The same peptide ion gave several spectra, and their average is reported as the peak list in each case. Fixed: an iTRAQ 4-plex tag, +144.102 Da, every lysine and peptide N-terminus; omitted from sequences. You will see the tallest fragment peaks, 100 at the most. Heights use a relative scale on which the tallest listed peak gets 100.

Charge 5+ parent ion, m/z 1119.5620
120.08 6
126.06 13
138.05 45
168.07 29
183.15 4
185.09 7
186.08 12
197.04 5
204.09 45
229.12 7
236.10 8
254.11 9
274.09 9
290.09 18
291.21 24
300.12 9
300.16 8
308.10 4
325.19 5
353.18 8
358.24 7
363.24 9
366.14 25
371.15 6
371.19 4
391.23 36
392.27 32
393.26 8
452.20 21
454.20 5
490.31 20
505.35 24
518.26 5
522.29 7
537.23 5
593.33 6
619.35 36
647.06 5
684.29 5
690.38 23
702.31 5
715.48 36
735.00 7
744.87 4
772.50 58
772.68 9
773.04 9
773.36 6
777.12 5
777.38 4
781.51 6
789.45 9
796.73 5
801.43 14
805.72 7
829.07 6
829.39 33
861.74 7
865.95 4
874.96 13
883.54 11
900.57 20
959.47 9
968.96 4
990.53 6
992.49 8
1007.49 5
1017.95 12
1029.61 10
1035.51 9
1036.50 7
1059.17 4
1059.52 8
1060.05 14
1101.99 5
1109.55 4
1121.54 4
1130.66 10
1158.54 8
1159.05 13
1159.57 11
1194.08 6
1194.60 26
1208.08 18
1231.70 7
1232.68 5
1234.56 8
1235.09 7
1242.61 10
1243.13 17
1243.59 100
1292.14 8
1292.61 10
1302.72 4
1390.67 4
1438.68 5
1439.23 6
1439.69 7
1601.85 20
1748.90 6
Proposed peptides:
1) DSSKGEDS[Phospho]AEESDGKPAIVAPPPVVEAVSNPSSVFPSDATTEQGPILTK [50%]
2) DSSKGEDSAEES[Phospho]DGKPAIVAPPPVVEAVSNPSSVFPSDATTEQGPILTK [40%]
Peak identities for the first candidate: 291.21 is y1; 392.27 is y2; 505.35 is y3; 715.48 is y5; 358.24 is y5++; 772.50 is y6; 900.57 is y7; 1029.61 is y8; 1130.66 is y9; 1231.70 is y10; 1302.72 is y11; 1601.85 is y14; 801.43 is y14++; 1748.90 is y15; 874.96 is y15++; 1060.05 is y19++; 1007.49 is b7; 1017.95 is b15++; 1101.99 is b17++; 735.00 is b17+++; 1158.54 is b18++; 772.68 is b18+++; 1208.08 is b19++; 805.72 is b19+++; 1243.59 is b20++; 829.39 is b20+++; 1292.14 is b21++; 861.74 is b21+++; 1438.68 is b24++; 959.47 is b24+++; 992.49 is b25+++; 1035.51 is b26+++; 1059.17 is b27+++; 883.54 is y7-NH3; 865.95 is y15-H2O++; 968.96 is b15-H3PO4++; 1109.55 is b18-H3PO4++; 1194.60 is b20-H3PO4++; 1234.56 is b20-H2O++; 1235.09 is b20-NH3++; 1243.13 is b21-H3PO4++; 1439.23 is b25-H3PO4++; 185.09 is int. PS; 229.12 is int. VE; 300.12 is int. PSD; 300.16 is int. VEA; 371.15 is int. PSDA; 371.19 is int. PSSV; 391.23 is int. PPPV; 393.26 is int. PPVV; 490.31 is int. PPPVV; 518.26 is int. PSSVF; 522.29 is int. PPVVE; 593.33 is int. PPVVEA; 619.35 is int. PPPVVE; 120.08 is imm F; 1159.05 is b18++ M+1; 1159.57 is b18++ M+2; 1232.68 is y10 M+1

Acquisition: The sample analysed here came from Mus musculus. The technique used to fragment the peptides was HCD.